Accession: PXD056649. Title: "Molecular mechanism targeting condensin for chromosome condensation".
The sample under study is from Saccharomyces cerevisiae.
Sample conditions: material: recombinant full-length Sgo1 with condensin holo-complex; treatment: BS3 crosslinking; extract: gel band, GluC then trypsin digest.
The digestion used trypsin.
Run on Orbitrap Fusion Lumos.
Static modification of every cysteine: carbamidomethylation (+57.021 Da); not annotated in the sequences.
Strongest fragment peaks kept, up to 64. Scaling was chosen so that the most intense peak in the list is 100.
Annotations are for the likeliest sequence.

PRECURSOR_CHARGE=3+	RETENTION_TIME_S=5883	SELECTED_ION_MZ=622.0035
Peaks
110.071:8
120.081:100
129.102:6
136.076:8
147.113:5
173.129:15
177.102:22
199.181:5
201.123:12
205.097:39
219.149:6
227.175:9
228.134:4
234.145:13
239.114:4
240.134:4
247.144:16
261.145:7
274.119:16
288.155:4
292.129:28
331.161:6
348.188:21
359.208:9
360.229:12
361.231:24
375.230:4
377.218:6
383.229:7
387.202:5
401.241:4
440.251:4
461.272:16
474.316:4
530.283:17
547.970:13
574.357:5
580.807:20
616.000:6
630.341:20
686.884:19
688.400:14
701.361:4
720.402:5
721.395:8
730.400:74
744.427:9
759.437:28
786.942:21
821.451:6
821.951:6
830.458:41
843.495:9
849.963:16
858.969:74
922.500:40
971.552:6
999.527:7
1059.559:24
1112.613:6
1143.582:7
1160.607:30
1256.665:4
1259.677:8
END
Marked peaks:
y_1	147.113
y_2	234.145
y_3	348.188
y_4	461.272
y_5	574.357
y_6	688.400
y_7	759.437
y_8	922.500
y_9	1059.559
y_9^2+	530.283
y_10	1160.607
y_10^2+	580.807
y_11	1259.677
y_11^2+	630.341
y_12^2+	686.884
y_13^2+	730.400
y_14^2+	786.942
y_15^2+	830.458
y_16^2+	858.969
b_2	205.097
b_3	292.129
y_1-18	129.102
y_3-17	331.161
y_10-17	1143.582
y_13-18^2+	721.395
y_15-18^2+	821.451
y_15-17^2+	821.951
y_16-18^2+	849.963
b_3-18	274.119
b_4-18	387.202
a_2	177.102
parent-18^3+	616.000
int. SL-28	173.129
int. IL-28	199.181
int. SL	201.123
int. IL	227.175
int. NI	228.134
int. TH	239.114
int. SLS	288.155
int. SLSL	401.241
immonium H	110.071
immonium F	120.081
immonium Y	136.076
Peptide: FGSLSLVTHYANILNSK
Conf.: 0.99
Modified residues: none | Calculated monoisotopic mass: 1862.9890 Da | Error: -0.2 ppm | Share of listed intensity explained: 83% | Cleavages seen: 16 of 16 | Measured neutral mass: 1862.989 Da | Residues the ladder does not order: none